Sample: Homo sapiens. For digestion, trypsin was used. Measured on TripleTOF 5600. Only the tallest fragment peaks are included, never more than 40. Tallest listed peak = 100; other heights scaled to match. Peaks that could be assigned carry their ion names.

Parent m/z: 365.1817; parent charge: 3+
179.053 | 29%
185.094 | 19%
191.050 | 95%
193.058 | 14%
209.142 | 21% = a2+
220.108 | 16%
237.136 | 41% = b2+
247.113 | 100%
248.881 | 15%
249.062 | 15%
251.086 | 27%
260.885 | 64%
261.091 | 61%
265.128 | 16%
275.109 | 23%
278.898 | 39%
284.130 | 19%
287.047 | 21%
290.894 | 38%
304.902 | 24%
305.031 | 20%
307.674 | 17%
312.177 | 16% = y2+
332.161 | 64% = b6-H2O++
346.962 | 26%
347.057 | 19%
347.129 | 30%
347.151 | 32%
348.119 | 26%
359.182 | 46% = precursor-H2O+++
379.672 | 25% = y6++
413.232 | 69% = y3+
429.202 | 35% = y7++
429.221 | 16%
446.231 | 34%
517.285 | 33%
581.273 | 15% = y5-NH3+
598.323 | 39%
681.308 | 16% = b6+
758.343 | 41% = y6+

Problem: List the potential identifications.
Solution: VHVC[+57.0215]GQTHR
Match probability: 0.98

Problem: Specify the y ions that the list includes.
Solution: y2, y3, y6 and y7.

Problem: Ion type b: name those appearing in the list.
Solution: b2 and b6.

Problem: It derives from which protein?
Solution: Myoferlin (MYOF, Q9NZM1), residues 222 to 230.